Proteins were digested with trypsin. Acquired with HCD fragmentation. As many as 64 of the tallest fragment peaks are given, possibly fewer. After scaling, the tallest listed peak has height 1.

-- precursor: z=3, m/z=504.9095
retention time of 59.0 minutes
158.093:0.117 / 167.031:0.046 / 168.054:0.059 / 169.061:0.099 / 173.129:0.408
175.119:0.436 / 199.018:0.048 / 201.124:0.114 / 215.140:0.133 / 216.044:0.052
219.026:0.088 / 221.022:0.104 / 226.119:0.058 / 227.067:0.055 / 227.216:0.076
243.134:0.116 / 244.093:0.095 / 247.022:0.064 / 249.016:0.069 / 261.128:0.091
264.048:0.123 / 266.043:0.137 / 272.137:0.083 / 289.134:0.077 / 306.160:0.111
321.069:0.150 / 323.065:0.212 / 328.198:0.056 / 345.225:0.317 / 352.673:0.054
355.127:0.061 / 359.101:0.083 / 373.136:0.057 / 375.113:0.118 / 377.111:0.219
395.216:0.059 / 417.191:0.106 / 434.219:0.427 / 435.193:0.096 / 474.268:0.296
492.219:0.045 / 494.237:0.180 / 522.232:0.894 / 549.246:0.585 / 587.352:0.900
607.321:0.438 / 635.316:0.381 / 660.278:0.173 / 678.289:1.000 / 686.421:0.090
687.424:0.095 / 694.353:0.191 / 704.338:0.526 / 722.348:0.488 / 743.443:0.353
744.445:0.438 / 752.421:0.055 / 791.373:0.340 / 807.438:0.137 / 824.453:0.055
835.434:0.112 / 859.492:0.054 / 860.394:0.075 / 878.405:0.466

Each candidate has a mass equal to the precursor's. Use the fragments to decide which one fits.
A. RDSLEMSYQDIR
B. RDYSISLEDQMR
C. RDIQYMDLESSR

Choice B (RDYSISLEDQMR).

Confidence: very strong
Interpreted peaks:
| m/z | ion |
|---|---|
| 158.093 | y1-NH3 |
| 173.129 | internal-SI-CO |
| 175.119 | y1 |
| 201.124 | internal-SI |
| 215.140 | internal-LE-CO |
| 243.134 | internal-LE |
| 244.093 | internal-DQ |
| 272.137 | b2 |
| 289.134 | y2-NH3 |
| 306.160 | y2 |
| 352.673 | b6-H2O++ |
| 355.127 | internal-EDQ-H2O |
| 373.136 | internal-EDQ |
| 417.191 | b3-H2O |
| 434.219 | y3 |
| 494.237 | a4 |
| 522.232 | b4 |
| 549.246 | y4 |
| 607.321 | a5 |
| 635.316 | b5 |
| 660.278 | y5-H2O |
| 678.289 | y5 |
| 694.353 | a6 |
| 704.338 | b6-H2O |
| 722.348 | b6 |
| 791.373 | y6 |
| 807.438 | a7 |
| 835.434 | b7 |
| 860.394 | y7-H2O |
| 878.405 | y7 |